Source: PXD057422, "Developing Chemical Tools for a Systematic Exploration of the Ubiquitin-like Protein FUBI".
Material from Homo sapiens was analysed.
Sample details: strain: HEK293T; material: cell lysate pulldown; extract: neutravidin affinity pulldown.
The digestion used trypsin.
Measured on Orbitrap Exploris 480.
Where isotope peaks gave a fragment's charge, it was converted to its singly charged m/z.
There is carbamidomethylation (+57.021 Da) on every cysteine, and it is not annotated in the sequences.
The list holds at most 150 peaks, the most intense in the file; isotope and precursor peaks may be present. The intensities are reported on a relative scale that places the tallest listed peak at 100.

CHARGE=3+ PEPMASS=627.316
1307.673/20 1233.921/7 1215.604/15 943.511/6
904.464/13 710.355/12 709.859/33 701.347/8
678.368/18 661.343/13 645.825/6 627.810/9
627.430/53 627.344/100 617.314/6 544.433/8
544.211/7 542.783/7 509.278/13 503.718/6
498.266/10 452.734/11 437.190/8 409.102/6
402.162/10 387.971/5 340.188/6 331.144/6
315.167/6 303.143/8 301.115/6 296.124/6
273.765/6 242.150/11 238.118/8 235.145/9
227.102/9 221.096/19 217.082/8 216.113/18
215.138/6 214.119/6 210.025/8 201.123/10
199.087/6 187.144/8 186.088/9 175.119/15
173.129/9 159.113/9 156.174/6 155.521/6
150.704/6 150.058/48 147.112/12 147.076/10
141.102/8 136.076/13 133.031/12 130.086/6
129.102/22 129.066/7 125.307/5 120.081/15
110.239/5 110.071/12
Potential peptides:
1) KIHNANPELTDGQIQAM - 99%
Explained intensity: 32%
Cleavages seen: 8 of 16
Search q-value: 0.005
Protein match: Acetyl-CoA carboxylase 1 (ACACA, Q13085)
Position in protein: 2231-2247
Termini: one end was not made by the enzyme
Fragment annotation: 110.071 imm H; 150.058 y_1; 221.096 y_2; 301.115 internal-DGQ; 331.144 y_3-H2O; 340.188 internal-PEL; 402.162 internal-TDGQ; 437.190 internal-HNAN; 452.734 b_8^2; 509.278 b_9^2; 617.314 b_11^2; 645.825 b_12^2; 661.343 b_6-NH3; 678.368 b_6; 701.347 b_13-NH3^2; 709.859 b_13^2; 710.355 b_13^2 13C; 904.464 b_8; 1215.604 b_11-H2O